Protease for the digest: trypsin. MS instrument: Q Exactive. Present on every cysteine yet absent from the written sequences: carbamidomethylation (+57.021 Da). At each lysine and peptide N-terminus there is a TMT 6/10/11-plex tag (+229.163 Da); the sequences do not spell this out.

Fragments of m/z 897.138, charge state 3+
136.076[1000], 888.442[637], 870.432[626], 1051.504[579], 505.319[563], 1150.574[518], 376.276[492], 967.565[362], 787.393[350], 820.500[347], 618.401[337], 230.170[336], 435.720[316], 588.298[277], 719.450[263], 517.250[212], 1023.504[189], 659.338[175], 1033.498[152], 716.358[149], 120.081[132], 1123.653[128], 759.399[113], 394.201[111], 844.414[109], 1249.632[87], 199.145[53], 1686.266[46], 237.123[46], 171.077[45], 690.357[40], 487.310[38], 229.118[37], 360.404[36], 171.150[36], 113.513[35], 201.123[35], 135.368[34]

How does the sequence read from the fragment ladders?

Neutral mass 2688.392 Da (precursor m/z 897.138, 3+).

With water plus a proton (19.018) as the starting point, the y ladder from the C-terminus reads:
y1 376.276: +357.258 = K(+229.16)
y2 505.319: +129.043 = E
y3 618.401: +113.082 = L/I
y4 719.450: +101.049 = T
y5 820.500: +101.050 = T
y6 967.565: +147.065 = F
y(n) 1123.653: +156.088 = perhaps R, or G + V (order unknown)
What is left from the last y ion to MH+: 1565.75 = a gap that this step does not resolve

b fragments, read from the N-terminus, starting with one proton (1.007):
b(n) 588.298: +587.291 = a gap that this step does not resolve
b(n) 659.338: +71.040 = A
b(n) 716.358: +57.020 = G
b(n) 787.393: +71.035 = A
b(n) 888.442: +101.049 = T
b(n) 1051.504: +163.062 = Y
b(n) 1150.574: +99.070 = V
b(n) 1249.632: +99.058 = V

Joining the ladders at b 1249.632 and y 1123.653: 317.12 = perhaps M + W (order unknown)

Partial sequence: [gap 587.291]AGATYVV[gap 317.12][gap 156.088]FTTLEK. L is written for L/I.

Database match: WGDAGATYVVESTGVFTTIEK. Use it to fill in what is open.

[TMT6plex]-WGD accounts for the 587.291 gap (calc. 587.291).
EST accounts for the 317.12 gap (calc. 317.122).
GV accounts for the 156.088 gap (calc. 156.090).
Peptide mass: 2688.405 Da (calculated).

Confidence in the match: 0.99
Peak assignments: y1 376.276, y2 505.319, y3 618.401, y4 719.450, y5 820.500, y6 967.565, y8 1123.653, b3 588.298, b4 659.338, b5 716.358, b6 787.393, b7 888.442, b8 1051.504, b9 1150.574, b10 1249.632, y2-H2O 487.310, b7-H2O 870.432, b8-H2O 1033.498, a6 759.399, a8 1023.504, internal VV-CO 171.150, internal VV 199.145, internal VE-CO 201.123, internal VE 229.118, Imm-F 120.081, Imm-Y 136.076, whole tag 230.170